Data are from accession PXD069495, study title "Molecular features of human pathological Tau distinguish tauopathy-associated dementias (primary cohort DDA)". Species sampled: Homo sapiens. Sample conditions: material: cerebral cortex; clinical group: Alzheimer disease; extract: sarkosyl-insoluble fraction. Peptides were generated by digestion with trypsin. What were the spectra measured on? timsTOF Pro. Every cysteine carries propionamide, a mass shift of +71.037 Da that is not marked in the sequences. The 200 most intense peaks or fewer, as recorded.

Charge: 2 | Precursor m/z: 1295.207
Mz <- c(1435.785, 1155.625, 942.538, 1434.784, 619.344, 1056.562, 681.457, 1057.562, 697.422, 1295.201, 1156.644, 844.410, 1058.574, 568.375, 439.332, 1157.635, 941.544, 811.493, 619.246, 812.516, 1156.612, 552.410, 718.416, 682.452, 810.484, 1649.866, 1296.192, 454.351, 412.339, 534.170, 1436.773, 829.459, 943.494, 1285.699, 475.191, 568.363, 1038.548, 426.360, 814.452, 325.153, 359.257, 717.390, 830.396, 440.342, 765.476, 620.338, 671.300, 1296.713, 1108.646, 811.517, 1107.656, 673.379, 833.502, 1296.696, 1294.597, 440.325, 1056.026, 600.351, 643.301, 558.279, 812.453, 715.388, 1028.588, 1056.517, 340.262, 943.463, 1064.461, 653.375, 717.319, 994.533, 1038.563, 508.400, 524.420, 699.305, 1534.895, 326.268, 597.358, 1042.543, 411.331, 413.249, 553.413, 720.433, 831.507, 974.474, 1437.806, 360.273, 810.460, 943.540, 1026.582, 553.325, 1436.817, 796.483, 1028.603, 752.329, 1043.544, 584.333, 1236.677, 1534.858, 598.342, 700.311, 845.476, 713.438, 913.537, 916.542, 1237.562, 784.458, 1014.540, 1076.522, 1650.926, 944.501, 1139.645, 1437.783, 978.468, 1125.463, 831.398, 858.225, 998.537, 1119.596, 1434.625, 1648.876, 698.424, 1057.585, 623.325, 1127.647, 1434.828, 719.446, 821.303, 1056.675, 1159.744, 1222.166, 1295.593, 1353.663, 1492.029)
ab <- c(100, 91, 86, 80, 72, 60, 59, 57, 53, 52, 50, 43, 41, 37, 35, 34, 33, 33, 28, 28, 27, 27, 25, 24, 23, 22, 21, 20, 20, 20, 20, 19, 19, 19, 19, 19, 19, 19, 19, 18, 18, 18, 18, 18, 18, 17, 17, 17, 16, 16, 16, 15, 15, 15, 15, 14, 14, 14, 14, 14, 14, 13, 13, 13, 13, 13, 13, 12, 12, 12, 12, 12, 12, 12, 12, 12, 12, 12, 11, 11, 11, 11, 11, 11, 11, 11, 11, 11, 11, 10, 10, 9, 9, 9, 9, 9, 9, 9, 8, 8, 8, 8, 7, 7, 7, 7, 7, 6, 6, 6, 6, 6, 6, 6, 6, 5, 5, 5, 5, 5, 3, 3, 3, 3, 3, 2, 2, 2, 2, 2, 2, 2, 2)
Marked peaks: 619.344 is y5, 718.416 is y6 +V, 831.507 is y7 +L, 1107.656 is y9 +LY, 1236.677 is y10 +E, 1434.784 is y12 +PT, 1648.876 is y14 +DV, 439.332 is b4, 552.410 is b5 +I, 681.457 is b6 +E, 810.484 is b7 +E, 941.544 is b8 +M, 1056.562 is b9 +D, 1155.625 is b10 +V, 1038.548 is b9-18, 411.331 is a4, 913.537 is a8, 1295.201 is prec^2+, 340.262 is int. LLI, 553.413 is b5 13C, 1057.562 is b9 13C, 1058.574 is b9 13C2, 1435.785 is y12 13C
Putative peptide: IVLLIEEMDVPTELYLVMELVK [99%]
PTMs: none | Molecular formula: C120H201N23O35S2 | Theoretical neutral mass: 2588.4097 Da | Intensity explained: 36% | Bond coverage: 12 of 21 | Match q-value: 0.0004 | Protein match: Serine/threonine-protein kinase DCLK1 (DCLK1, O15075) | Residues: 448-469 | Protein's organism: Homo sapiens | Observed mass: 2588.399 Da | Specificity: one end was not made by the enzyme